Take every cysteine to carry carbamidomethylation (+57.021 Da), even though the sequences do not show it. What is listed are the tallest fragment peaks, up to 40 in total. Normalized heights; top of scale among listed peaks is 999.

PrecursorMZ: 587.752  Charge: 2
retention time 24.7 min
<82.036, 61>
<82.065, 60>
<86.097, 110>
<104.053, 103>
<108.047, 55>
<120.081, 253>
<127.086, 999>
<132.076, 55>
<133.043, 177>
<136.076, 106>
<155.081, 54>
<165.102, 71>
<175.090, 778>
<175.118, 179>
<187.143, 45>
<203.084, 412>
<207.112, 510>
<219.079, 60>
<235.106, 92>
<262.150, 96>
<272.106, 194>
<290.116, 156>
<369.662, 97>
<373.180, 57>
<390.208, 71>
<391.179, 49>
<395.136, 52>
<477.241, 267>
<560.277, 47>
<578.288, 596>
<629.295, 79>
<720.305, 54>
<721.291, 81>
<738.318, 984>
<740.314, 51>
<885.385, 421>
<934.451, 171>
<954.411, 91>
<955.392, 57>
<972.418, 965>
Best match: AMSFCTSQSR
Confidence: 0.99
Other candidates: none
Chemical formula: C46H75N15O17S2 | Calculated monoisotopic mass: 1173.4907 Da | Matched intensity: 78% | Bonds covered: 8 of 9 | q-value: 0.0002 | Protein match: Alpha-2-macroglobulin-like protein 1 (A2ML1, A8K2U0) | Residues: 765-774 | Species: Homo sapiens | Observed mass: 1173.489 Da
Labelled peaks: 175.118: y1 +R, 262.150: y2 +S, 390.208: y3 +Q, 477.241: y4 +S, 578.288: y5 +T, 738.318: y6 +C, 369.662: y6++, 885.385: y7 +F, 972.418: y8 +S, 203.084: b2 +AM, 290.116: b3 +S, 373.180: y3-NH3, 560.277: y5-H2O, 720.305: y6-H2O, 721.291: y6-NH3, 954.411: y8-H2O, 955.392: y8-NH3, 272.106: b3-H2O, 175.090: a2, 207.112: internal SF-CO, 219.079: internal MS, 235.106: internal SF, 395.136: internal SFC, 104.053: immonium M, 120.081: immonium F, 133.043: immonium C(cam)

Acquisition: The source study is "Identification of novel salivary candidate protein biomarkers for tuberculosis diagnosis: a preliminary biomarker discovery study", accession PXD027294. In terms of species, the sample is from Homo sapiens. enzyme=trypsin. Instrument: Q Exactive; fragmentation: HCD.